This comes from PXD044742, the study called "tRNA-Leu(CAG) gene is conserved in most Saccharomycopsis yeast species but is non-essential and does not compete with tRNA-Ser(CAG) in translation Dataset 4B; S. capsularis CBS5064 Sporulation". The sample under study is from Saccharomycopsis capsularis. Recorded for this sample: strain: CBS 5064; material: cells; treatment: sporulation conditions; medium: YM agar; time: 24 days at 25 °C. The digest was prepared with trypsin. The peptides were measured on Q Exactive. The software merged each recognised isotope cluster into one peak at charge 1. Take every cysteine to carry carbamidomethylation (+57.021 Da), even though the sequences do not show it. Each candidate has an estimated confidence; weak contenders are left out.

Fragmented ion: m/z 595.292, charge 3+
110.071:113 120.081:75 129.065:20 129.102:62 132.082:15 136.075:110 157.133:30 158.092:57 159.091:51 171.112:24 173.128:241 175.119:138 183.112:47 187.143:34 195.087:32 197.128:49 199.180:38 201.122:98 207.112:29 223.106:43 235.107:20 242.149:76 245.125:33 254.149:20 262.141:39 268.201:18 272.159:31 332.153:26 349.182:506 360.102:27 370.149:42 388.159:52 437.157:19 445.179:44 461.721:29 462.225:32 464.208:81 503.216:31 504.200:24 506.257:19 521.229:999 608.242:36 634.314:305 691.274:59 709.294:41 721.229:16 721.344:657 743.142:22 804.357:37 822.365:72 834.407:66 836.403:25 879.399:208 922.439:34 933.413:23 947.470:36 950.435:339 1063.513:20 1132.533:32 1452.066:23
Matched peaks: 175.12 y1, 349.18 y3, 464.21 y4, 521.23 y5, 634.31 y6, 721.34 y7, 388.16 b3, 445.18 b4, 608.24 b5, 709.29 b6, 822.37 b7, 879.40 b8, 950.44 b9, 1063.51 b10, 158.09 y1-NH3, 245.13 y2-NH3, 332.15 y3-NH3, 503.22 y5-H2O, 504.20 y5-NH3, 370.15 b3-H2O, 691.27 b6-H2O, 804.36 b7-H2O, 1132.53 b11-H2O, 223.11 a2, 922.44 a9, 129.07 int(GA), 171.11 int(LG), 173.13 int(LS-CO), 183.11 int(LS-H2O), 195.09 int(HG), 201.12 int(LS), 242.15 int(LGA), 254.15 int(TLG-H2O), 272.16 int(TLG), 110.07 immonium H, 136.08 immonium Y
Top candidate: SYHGYTLGALSIGDSSR
Match confidence: confident, 99%
PTMs: none
Theoretical neutral mass: 1782.8537 Da
From protein: Aminotransferase (DASC09_048640, A0AAV5QS25)
Position in protein: 138-154
Observed mass: 1782.854 Da
Residues the ladder does not order: S1-H3